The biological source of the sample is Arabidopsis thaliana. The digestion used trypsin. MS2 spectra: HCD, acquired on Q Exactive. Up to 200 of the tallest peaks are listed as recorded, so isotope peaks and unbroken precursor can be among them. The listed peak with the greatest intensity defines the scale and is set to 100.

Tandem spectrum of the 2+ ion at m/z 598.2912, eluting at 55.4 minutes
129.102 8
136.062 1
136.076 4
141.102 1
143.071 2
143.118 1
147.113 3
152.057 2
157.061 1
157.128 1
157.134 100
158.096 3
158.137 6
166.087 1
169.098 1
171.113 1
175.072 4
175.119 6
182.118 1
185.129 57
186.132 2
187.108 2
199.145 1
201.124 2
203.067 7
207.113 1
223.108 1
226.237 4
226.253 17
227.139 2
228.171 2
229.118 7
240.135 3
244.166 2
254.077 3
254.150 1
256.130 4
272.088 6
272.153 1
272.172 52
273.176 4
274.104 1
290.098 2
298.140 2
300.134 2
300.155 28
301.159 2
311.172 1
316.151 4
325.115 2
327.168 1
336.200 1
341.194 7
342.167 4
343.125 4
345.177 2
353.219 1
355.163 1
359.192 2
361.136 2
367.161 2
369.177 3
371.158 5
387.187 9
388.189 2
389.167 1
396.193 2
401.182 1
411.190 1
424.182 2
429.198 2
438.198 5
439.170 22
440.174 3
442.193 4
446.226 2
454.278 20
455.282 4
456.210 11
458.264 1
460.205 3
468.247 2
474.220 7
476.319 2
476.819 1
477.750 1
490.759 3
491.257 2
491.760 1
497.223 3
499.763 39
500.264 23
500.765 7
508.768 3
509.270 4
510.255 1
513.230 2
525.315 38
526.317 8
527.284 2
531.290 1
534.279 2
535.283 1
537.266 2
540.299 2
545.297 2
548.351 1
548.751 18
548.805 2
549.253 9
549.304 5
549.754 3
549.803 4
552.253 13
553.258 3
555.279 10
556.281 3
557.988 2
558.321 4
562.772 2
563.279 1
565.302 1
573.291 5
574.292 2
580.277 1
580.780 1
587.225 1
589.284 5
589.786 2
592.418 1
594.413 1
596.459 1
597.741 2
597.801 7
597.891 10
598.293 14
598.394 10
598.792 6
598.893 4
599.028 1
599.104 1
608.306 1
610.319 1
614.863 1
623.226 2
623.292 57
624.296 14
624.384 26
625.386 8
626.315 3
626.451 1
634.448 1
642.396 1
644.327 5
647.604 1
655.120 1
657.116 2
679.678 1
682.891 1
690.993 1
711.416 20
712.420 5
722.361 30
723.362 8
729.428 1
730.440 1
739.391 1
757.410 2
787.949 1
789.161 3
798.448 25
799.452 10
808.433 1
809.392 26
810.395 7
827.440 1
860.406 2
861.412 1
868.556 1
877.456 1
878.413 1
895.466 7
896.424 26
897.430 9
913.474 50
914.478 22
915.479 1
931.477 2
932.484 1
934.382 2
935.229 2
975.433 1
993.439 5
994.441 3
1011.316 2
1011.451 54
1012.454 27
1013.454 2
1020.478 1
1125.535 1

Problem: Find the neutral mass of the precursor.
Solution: 1194.568 Da, calculated as (m/z − 1.00728) × 2.

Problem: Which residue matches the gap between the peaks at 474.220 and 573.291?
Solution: The spacing of 99.071 matches valine (V), whose residue mass is 99.068.

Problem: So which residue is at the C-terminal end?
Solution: That is arginine (R).

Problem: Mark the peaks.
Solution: 143.118 int. VA-CO, 157.061 int. SS-H2O, 157.134 a2+, 158.137 a2+ iso1, 169.098 int. SV-H2O, 171.113 int. VA, 175.072 int. SS, 175.119 y1+, 185.129 b2+, 186.132 b2+ iso1, 187.108 int. SV, 201.124 int. LD-CO, 203.067 int. DS, 229.118 int. LD, 272.088 int. DSS-H2O, 272.172 y2+, 273.176 y2+ iso1, 290.098 int. DSS, 298.140 int. LDS-H2O, 300.155 b3+, 301.159 b3+ iso1, 316.151 int. LDS, 341.194 y3-H3PO4+, 345.177 int. SSVA, 359.192 a4+, 369.177 b4-H2O+, 387.187 b4+, 388.189 b4+ iso1, 389.167 int. DSSV, 396.193 y7-H2O++, 439.170 y3+, 440.174 y3+ iso1, 446.226 a5+, 454.278 y4-H3PO4+, 455.282 y4-H3PO4+ iso1, 456.210 b5-H2O+, 474.220 b5+, 497.223 y9-H2O++, 525.315 y5-H3PO4+, 526.317 y5-H3PO4+ iso1, 545.297 a6+, 549.304 precursor-H3PO4++, 549.803 precursor-H3PO4++ iso1, 552.253 y4+, 553.258 y4+ iso1, 555.279 b6-H2O+, 556.281 b6-H2O+ iso1, 562.772 y10++, 563.279 y10++ iso1, 573.291 b6+, 574.292 b6+ iso1, 589.284 precursor-H2O++, 589.786 precursor-H2O++ iso1, 598.293 precursor++, 598.792 precursor++ iso1, 623.292 y5+, 624.296 y5+ iso1, 624.384 y6-H3PO4+, 625.386 y6-H3PO4+ iso1, 626.315 b7-H2O+, 644.327 b7+, 711.416 y7-H3PO4+, 712.420 y7-H3PO4+ iso1, 722.361 y6+, 723.362 y6+ iso1, 757.410 b8+, 798.448 y8-H3PO4+, 799.452 y8-H3PO4+ iso1, 809.392 y7+, 810.395 y7+ iso1, 878.413 y8-H2O+, 896.424 y8+, 897.430 y8+ iso1, 913.474 y9-H3PO4+, 914.478 y9-H3PO4+ iso1, 915.479 y9-H3PO4+ iso2, 993.439 y9-H2O+, 994.441 y9-H2O+ iso1, 1011.451 y9+, 1012.454 y9+ iso1, 1013.454 y9+ iso2

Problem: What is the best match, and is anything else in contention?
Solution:
1. ALDSSVALS(ph)PR	0.99

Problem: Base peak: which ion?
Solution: m/z 157.134 is due to a2+, that is, the first 2 residues (AL), charge 1+, minus CO.